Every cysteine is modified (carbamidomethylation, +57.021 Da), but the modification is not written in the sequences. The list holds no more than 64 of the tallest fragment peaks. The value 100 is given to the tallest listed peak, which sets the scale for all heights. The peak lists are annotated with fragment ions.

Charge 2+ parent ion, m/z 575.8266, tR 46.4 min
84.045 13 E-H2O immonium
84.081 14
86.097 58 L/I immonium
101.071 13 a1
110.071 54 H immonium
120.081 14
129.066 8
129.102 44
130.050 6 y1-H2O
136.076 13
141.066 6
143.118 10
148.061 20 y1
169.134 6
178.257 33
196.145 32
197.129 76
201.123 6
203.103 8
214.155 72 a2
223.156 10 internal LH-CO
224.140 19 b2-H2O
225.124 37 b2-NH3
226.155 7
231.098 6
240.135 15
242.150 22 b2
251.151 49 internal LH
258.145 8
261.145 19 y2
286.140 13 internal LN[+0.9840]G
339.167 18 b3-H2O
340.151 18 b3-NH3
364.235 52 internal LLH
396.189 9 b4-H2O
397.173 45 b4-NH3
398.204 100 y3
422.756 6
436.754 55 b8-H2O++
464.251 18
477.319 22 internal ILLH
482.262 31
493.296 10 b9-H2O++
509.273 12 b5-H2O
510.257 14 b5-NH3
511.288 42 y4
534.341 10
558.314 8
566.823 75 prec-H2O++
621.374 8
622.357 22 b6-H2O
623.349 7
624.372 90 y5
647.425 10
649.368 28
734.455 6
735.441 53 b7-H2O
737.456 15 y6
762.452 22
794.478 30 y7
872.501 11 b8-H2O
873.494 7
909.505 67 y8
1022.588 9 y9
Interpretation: QLN[+0.9840]GILLHLE (prob. 99%)
Molecular formula: C52H87N13O16
Calculated mass: 1149.6394 Da
Bond coverage: 9 of 9
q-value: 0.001
Protein match: Keratin, type I cytoskeletal 18 (KRT18, P05783)
Taxon: Homo sapiens
Neutral mass: 1149.639 Da
Residues the ladder does not order: none

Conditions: Sample species: Homo sapiens. Sample details: material: cell lysate affinity pull-down; extract: anti-HA pull-down. enzyme=Glu-C. The fragmentation method was HCD, and the measurements were made on Orbitrap Fusion Lumos.